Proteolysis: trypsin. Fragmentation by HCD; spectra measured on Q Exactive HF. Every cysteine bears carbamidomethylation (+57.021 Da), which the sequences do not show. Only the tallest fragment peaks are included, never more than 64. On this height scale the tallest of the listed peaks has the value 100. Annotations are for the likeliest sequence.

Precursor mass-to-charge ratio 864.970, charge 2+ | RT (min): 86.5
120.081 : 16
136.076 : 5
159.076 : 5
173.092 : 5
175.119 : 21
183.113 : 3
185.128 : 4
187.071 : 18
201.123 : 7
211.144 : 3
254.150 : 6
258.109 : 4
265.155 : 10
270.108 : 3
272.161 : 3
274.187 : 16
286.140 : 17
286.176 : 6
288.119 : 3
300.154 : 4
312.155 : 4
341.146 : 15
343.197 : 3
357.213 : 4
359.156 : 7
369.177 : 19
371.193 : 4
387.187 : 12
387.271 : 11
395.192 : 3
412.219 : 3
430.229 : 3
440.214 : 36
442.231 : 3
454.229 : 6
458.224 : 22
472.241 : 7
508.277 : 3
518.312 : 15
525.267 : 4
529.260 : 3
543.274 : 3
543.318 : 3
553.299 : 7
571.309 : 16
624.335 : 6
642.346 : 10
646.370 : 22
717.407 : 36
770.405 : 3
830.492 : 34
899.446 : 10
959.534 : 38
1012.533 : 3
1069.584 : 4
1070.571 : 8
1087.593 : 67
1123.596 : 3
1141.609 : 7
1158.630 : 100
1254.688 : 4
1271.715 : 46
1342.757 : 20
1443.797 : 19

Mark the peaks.
159.076 [a2], 173.092 [internal-TA], 175.119 [y1], 183.113 [internal-VT-H2O], 185.128 [internal-AL], 187.071 [b2], 201.123 [internal-VT], 254.150 [internal-AVT-H2O], 258.109 [internal-QE], 272.161 [internal-AVT], 274.187 [y2], 286.140 [b3], 286.176 [internal-TAL], 343.197 [internal-AVTA], 357.213 [internal-TALA], 369.177 [b4-H2O], 371.193 [internal-QEL], 387.187 [b4], 387.271 [y3], 430.229 [a5], 440.214 [b5-H2O], 442.231 [internal-LAQE], 458.224 [b5], 518.312 [y4], 553.299 [b6-H2O], 571.309 [b6], 624.335 [b7-H2O], 642.346 [b7], 646.370 [y5], 717.407 [y6], 770.405 [b8], 830.492 [y7], 899.446 [b9], 959.534 [y8], 1012.533 [b10], 1069.584 [y9-H2O], 1070.571 [y9-NH3], 1087.593 [y9], 1141.609 [y10-NH3], 1158.630 [y10], 1254.688 [y11-NH3], 1271.715 [y11], 1342.757 [y12], 1443.797 [y13]

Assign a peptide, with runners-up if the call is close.
DAVTALAQELAQMIVR
ID confidence: very strong